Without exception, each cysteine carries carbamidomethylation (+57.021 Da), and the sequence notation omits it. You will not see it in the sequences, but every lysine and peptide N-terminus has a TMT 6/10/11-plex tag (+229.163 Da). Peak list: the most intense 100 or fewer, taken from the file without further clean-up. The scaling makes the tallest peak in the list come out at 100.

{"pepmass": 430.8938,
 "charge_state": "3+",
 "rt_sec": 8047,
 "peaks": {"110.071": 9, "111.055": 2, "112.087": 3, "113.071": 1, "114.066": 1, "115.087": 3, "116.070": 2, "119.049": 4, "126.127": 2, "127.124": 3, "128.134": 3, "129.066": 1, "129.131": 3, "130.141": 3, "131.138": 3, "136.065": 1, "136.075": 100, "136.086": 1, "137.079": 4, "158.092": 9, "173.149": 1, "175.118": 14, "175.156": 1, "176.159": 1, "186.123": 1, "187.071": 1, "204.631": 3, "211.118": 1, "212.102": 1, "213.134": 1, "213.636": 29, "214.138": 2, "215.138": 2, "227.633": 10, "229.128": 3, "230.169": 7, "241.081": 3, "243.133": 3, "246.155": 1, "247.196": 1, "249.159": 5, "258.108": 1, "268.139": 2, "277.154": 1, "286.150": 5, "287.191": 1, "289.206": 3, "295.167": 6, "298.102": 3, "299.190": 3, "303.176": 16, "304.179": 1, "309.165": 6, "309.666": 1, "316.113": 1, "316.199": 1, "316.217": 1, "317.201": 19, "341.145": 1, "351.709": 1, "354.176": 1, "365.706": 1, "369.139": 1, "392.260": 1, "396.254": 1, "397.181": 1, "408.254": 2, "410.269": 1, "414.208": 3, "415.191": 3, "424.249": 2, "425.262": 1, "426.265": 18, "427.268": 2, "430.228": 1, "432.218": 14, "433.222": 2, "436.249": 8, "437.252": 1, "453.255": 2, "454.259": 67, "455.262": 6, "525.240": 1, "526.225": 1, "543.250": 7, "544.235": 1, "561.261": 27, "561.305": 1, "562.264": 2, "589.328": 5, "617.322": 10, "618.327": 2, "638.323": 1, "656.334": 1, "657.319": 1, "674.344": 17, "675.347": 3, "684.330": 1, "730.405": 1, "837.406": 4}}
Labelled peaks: 175.12: y_1, 246.16: y_2, 303.18: y_3, 561.26: y_5, 674.34: y_6, 837.41: y_7, 317.20: b_1, 454.26: b_2, 227.63: b_2²⁺, 617.32: b_3, 309.17: b_3²⁺, 730.41: b_4, 365.71: b_4²⁺, 158.09: y_1-NH3, 229.13: y_2-NH3, 286.15: y_3-NH3, 414.21: y_4-H2O, 415.19: y_4-NH3, 543.25: y_5-H2O, 544.24: y_5-NH3, 656.33: y_6-H2O, 657.32: y_6-NH3, 436.25: b_2-H2O, 289.21: a_1, 426.27: a_2, 589.33: a_3, 129.07: int GA, 187.07: int EG, 215.14: int LE-CO, 243.13: int LE, 249.16: int YL-CO, 258.11: int EGA, 277.15: int YL, 298.10: int EEG-H2O, 316.11: int EEG, 110.07: H immonium, 112.09: R-NH3 immonium, 136.08: Y immonium, 230.17: whole tag, 126.13: tag reporter, 127.12: tag reporter, 128.13: tag reporter, 129.13: tag reporter, 130.14: tag reporter, 131.14: tag reporter, 137.08: Y immonium isotope, 304.18: y_3 isotope, 309.67: b_3²⁺ isotope, 427.27: a_2 isotope, 437.25: b_2-H2O isotope, 455.26: b_2 isotope, 562.26: y_5 isotope, 618.33: b_3 isotope, 675.35: y_6 isotope
Best hit: SHYLEEGAR
Estimated confidence: 0.99
Formula: C53[13C]4H88N15[15N]O18 | Calculated monoisotopic mass: 1289.6567 Da | Error: +2.2 ppm | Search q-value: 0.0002 | Protein's organism: Chlamydomonas reinhardtii | Measured neutral mass: 1289.660 Da | Residues whose order the peaks leave open: none

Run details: The sample was taken from Chlamydomonas reinhardtii. Experimental condition: method: TMT 6-plex, Q Exactive Plus. Protein cleavage by trypsin. Fragmentation mode: HCD.